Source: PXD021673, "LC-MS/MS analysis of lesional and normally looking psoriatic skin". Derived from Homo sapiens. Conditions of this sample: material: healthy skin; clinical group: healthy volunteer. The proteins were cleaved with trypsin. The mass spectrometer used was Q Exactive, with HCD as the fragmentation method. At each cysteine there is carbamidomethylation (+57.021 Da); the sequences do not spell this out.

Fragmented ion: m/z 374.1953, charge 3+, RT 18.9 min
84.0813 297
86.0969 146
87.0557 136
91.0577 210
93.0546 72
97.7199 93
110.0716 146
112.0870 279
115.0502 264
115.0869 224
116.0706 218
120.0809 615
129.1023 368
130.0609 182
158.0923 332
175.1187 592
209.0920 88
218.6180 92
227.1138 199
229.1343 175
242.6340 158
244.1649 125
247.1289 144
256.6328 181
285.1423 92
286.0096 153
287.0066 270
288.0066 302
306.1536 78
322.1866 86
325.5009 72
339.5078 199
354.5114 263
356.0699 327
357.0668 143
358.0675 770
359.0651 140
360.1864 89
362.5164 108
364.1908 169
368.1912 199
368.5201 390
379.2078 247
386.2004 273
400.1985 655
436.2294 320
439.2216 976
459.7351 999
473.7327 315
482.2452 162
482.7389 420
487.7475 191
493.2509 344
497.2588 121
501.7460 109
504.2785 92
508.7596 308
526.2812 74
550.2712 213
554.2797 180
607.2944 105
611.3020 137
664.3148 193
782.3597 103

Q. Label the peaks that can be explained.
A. y1 +R = 175.1187; y2 +F = 322.1866; y3 +G = 379.2078; y4 +G = 436.2294; y4++ = 218.6180; y5 +G = 493.2509; y5++ = 247.1289; y6 +G = 550.2712; y7 +G = 607.2944; y8 +G = 664.3148; y10++ +GR = 439.2216; b4++ = 229.1343; b10++ = 400.1985; b11++ +F = 473.7327; y1-NH3 = 158.0923; y11-NH3++ = 508.7596; b2-NH3 = 227.1138; b5-NH3 = 497.2588; b6-NH3 = 554.2797; b7-NH3 = 611.3020; b7-NH3++ = 306.1536; b10-NH3 = 782.3597; precursor-H2O+++ = 368.1912; precursor-NH3+++ = 368.5201; int. GG-CO = 87.0557; int. GG = 115.0502; R-NH3 immonium = 112.0870; F immonium = 120.0809

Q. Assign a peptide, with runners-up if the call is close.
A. {"SRGRGGGGGGFR": "99%"}